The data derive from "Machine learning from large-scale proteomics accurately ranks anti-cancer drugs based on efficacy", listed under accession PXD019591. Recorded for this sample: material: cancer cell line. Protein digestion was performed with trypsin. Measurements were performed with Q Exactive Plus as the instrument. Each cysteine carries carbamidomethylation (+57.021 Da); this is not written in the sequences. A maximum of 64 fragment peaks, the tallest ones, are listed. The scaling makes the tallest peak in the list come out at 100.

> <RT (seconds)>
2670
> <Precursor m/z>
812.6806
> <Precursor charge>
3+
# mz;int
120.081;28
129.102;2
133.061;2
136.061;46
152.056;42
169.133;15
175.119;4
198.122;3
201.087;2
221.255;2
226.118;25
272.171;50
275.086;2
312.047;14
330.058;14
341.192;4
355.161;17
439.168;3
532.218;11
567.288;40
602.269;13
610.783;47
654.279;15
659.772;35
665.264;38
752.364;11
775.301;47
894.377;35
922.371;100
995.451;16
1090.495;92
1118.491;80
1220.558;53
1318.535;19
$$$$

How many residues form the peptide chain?
21 residues in total.

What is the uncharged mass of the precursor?
M = (m/z − 1.00728) × 3 = 2435.020 Da.

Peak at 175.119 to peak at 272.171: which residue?
The distance between the peaks is 97.052, which fits the residue mass of proline (P), 97.053.

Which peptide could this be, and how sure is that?
RMEDEGGFPVPQENGQPES[+79.9663]PR (confidence 0.99)

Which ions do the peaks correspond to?
y1 = 175.119 | y2 = 272.171 | y3 = 439.168 | y5 = 665.264 | y11 = 1318.535 | y11++ = 659.772 | b4 = 532.218 | b7 = 775.301 | b8 = 922.371 | b10 = 1118.491 | y3-H3PO4 = 341.192 | y5-H3PO4 = 567.288 | y7-H3PO4 = 752.364 | y9-H3PO4 = 995.451 | y11-H3PO4 = 1220.558 | y11-H3PO4++ = 610.783 | a8 = 894.377 | a10 = 1090.495 | PQ-CO internal = 198.122 | PQ internal = 226.118 | PQE internal = 355.161 | PQENGQ internal = 654.279 | immonium F = 120.081